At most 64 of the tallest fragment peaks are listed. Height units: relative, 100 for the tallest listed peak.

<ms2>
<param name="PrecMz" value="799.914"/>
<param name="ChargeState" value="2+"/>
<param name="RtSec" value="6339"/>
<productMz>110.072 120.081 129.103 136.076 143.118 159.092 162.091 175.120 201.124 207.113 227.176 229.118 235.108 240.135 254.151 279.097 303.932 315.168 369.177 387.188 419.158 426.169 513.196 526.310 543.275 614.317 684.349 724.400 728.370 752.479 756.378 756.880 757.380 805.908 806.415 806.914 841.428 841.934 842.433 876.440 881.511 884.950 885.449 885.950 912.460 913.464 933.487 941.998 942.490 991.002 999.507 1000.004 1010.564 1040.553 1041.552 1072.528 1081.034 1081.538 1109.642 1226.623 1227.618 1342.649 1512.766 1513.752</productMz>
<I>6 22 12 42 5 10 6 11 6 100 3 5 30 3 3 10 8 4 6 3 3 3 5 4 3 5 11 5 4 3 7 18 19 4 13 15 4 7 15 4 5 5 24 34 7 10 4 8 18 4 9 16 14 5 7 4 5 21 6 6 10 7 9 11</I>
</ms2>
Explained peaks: 110.072 is immonium H, 159.092 is immonium W, 175.120 is y1, 526.310 is y4, 752.479 is y6, 881.511 is y7, 1010.564 is y8, 1109.642 is y9
Top candidate: ESSWVEELLTLHR
Reliability: 90%
Mods: none; Formula: C71H111N19O23; Intensity explained: 9%; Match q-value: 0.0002; Protein's organism: Mus musculus; Neutral mass: 1597.813 Da; Order not fixed by the main ion series: E1-W4, T10-H12
Apparently also in the isolation window: SFYDLSAVGLDGEKIDFNTFR (3+), giving 235.108 is b2, 513.196 is b4, 684.349 is y5, 912.460 is y7, 1040.553 is y8, 1226.623 is y10

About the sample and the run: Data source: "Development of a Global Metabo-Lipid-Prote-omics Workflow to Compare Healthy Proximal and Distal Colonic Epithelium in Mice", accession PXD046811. Material from Mus musculus was analysed. Recorded for this sample: genotype: wild type; health: healthy. The proteins had been digested by trypsin. Acquired on Q Exactive HF-X with HCD.